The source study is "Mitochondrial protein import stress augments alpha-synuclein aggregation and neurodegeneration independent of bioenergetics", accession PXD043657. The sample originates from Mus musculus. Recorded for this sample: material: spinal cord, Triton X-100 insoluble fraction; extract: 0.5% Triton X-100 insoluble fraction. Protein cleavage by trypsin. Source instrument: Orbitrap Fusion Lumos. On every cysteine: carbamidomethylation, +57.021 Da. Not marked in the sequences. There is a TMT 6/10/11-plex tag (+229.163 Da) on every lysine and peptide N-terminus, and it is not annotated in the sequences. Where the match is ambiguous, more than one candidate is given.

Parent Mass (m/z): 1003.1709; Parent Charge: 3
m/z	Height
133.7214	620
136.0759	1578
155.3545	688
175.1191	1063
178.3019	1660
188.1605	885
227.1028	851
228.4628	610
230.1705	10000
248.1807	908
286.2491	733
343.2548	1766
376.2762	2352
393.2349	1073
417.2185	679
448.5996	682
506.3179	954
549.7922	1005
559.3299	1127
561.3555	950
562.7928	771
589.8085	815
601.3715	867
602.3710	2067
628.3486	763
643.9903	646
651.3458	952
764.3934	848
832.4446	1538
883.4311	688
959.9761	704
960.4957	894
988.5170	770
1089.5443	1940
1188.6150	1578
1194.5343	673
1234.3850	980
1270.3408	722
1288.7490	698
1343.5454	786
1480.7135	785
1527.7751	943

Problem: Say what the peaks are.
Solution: 136.0759 Y immonium | 230.1705 whole tag | 343.2548 b1 | 376.2762 y1 | 549.7922 y8-NH3(2+) | 559.3299 b3 | 561.3555 y3 | 651.3458 y9(2+) | 764.3934 y11(2+) | 832.4446 b5 | 959.9761 y14(2+) | 960.4957 b6 | 1089.5443 b7 | 1188.6150 b8 | 1480.7135 b10 | 1527.7751 y11

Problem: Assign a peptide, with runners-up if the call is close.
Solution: LSECLQEVYEPEWPGRDEANK
Match probability: 0.99

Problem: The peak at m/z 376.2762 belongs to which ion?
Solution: The peak at m/z 376.2762 belongs to y1, i.e. the last residue (K), charge 1+.

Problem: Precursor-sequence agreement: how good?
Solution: The computed m/z is 1003.1672; the error is therefore +3.7 ppm.

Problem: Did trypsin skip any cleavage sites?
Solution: The count is 1, after R16.